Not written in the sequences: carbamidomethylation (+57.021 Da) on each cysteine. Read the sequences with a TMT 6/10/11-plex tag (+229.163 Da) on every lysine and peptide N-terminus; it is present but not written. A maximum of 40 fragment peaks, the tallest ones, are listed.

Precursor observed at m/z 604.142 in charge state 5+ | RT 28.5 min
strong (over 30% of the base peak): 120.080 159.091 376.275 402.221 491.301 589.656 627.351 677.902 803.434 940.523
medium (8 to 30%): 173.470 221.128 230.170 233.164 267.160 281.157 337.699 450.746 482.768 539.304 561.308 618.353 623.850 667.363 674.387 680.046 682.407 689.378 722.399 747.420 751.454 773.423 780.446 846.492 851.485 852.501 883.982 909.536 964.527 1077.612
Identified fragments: 491.301 y2; 376.275 y1; 159.091 immonium W; 120.080 immonium F; 803.434 b5; 402.221 b5++; 940.523 b13++; 677.902 b8++; 627.351 b13+++; 589.656 b12+++; 852.501 y5; 751.454 y4; 883.982 b12++; 561.308 b3; 230.170 whole tag; 281.157 b3++; 689.378 b14+++; 674.387 b4; 337.699 b4++; 450.746 b6++; 722.399 b15+++
Peptide matches:
1. HGHIEPPKPGEELWVTFIDK (prob. 99%)
Modifications: only the fixed ones
Chemical formula: C133[13C]12H221N30[15N]3O36
Protein: Putative 2 iron, 2 sulfur cluster binding protein (CTHT_0025010, G0S5P6)
Protein positions: 78-97
Protein's organism: Chaetomium thermophilum
Neutral mass: 3015.674 Da

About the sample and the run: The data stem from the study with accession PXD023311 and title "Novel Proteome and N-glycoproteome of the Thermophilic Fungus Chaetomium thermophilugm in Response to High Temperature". This sample is of Thermochaetoides thermophila origin. Recorded for this sample: strain: CGMCC 3.17990; material: mycelium; medium: CCM medium; time: 3 days growth; temperature: 30, 50 and 55 °C mixed in one TMT set; fraction: 5. enzyme=trypsin. Spectra were acquired by HCD fragmentation; the instrument was Q Exactive Plus.